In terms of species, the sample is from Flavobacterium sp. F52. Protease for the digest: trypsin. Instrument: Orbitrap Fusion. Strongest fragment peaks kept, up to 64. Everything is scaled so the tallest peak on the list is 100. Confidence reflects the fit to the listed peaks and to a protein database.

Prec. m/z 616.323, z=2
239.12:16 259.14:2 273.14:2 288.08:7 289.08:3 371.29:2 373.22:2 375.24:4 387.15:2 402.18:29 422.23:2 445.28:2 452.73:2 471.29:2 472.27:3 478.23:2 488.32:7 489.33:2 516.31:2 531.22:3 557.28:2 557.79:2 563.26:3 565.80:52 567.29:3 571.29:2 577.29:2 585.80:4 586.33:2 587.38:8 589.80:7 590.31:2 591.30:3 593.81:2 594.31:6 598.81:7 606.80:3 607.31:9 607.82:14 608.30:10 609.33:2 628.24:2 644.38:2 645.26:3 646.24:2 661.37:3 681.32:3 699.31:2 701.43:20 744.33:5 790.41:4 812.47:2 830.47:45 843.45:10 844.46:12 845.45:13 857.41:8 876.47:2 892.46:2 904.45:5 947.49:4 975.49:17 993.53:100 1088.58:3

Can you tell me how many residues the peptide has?
The peptide has 10 residues.

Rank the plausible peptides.
THYENVLVTR
Chance of being right: 0.99

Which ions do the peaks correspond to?
y3 +VTR at 375.24; y4 +L at 488.32; y5 +V at 587.38; y6 +N at 701.43; y7 +E at 830.47; y8 +Y at 993.53; y9++ +H at 565.80; b2 +TH at 239.12; b3 +Y at 402.18; b4 +E at 531.22; b5 +N at 645.26; b6 +V at 744.33; b7 +L at 857.41; y2-NH3 at 259.14; y4-NH3 at 471.29; y9-NH3++ at 557.28; b5-NH3 at 628.24; precursor-H2O++ at 607.31; precursor-NH3++ at 607.82

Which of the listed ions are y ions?
y3, y4, y5, y6, y7, y8 and y9.

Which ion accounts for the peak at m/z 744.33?
The peak at m/z 744.33 is the ion b6, which here means the first 6 residues (THYENV), charge 1+.

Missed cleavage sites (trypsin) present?
Zero.